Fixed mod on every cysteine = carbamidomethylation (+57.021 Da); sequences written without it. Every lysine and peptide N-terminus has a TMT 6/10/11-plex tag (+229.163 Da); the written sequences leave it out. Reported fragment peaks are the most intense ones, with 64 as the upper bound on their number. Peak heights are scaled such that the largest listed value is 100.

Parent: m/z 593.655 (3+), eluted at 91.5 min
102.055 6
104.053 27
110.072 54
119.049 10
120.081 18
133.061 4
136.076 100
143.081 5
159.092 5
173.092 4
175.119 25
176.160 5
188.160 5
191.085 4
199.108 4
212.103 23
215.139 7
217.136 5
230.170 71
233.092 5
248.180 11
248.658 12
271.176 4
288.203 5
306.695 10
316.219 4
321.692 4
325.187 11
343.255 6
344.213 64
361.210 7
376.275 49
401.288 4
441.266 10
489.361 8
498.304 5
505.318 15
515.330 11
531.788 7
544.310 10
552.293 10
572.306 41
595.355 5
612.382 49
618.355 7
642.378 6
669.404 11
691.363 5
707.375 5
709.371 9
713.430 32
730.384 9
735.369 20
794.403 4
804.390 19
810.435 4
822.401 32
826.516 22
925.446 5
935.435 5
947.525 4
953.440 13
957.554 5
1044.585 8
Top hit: NPMYSMITPNILR
Reliability: 0.99
Other candidates: none in contention
Modifications: only the fixed ones
Elemental formula: C76[13C]4H132N19[15N]O21S2
Theoretical neutral mass: 1777.9422 Da
Intensity explained: 69%
Cleavages seen: 12 of 12
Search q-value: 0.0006
Protein: Complement C3 (C3, Q2UVX4)
Species: Bos taurus
Observed mass: 1777.943 Da
Residues whose order the peaks leave open: none
Fragment assignments: y1 175.119, y2 288.203, y3 401.288, y4 515.330, y5 612.382, y5++ 306.695, y6 713.430, y7 826.516, y8 957.554, y9 1044.585, b1 344.213, b2 441.266, b3 572.306, b4 735.369, b5 822.401, b6 953.440, y2-NH3 271.176, y4-NH3 498.304, y5-NH3 595.355, y12-H2O++ 709.371, b5-H2O 804.390, b6-H2O 935.435, a1 316.219, a3 544.310, a4 707.375, a5 794.403, a6 925.446, TP internal 199.108, PN internal 212.103, IT internal 215.139, PNI internal 325.187, immonium M 104.053, immonium Y 136.076, whole tag 230.170

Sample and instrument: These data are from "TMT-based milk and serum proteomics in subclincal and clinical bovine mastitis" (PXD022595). The sample derives from Bos taurus. The protease here was trypsin. The data come from Q Exactive.